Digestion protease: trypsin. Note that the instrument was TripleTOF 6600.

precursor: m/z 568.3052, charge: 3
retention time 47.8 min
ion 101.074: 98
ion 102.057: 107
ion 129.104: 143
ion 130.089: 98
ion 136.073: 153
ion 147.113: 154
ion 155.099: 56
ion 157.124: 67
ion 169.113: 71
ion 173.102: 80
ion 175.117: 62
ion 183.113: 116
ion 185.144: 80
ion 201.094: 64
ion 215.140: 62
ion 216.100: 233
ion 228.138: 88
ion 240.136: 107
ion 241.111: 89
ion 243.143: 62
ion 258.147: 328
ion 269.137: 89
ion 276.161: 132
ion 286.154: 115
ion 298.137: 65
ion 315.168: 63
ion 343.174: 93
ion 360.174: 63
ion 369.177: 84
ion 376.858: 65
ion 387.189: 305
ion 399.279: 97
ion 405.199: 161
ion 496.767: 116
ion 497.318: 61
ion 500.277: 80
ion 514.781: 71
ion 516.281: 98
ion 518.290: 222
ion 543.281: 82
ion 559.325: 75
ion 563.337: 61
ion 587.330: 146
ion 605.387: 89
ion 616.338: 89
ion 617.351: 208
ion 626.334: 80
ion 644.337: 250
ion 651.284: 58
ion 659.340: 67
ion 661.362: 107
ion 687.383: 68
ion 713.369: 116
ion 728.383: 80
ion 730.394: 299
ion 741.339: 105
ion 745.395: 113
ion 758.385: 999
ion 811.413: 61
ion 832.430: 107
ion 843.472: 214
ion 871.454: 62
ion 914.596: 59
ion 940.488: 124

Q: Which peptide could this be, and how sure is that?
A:
1. ERITSGNLSQVIEEK | very strong

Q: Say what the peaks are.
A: 129.104 y_1-H2O | 130.089 y_1-NH3 | 147.113 y_1 | 215.140 int IT | 258.147 y_2-H2O | 276.161 y_2 | 286.154 b_2 | 315.168 int NLS | 387.189 y_3-H2O | 405.199 y_3 | 500.277 b_4 | 518.290 y_4 | 616.338 a_6 | 617.351 y_5 | 626.334 b_6-H2O | 644.337 b_6 | 728.383 y_6-NH3 | 741.339 b_7-NH3 | 745.395 y_6 | 758.385 b_7 | 832.430 y_7 | 843.472 a_8 | 871.454 b_8 | 940.488 b_9-H2O

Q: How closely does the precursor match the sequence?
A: Taking 568.3039 as the calculated m/z, the error equals +2.4 ppm.

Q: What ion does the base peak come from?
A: The m/z 758.385 peak is b_7, meaning the first 7 residues (ERITSGN), charge 1+.

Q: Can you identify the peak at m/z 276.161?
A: It is y_2 at m/z 276.161: the last 2 residues (EK), charge 1+.

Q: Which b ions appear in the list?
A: b2, b4, b6, b7 and b8.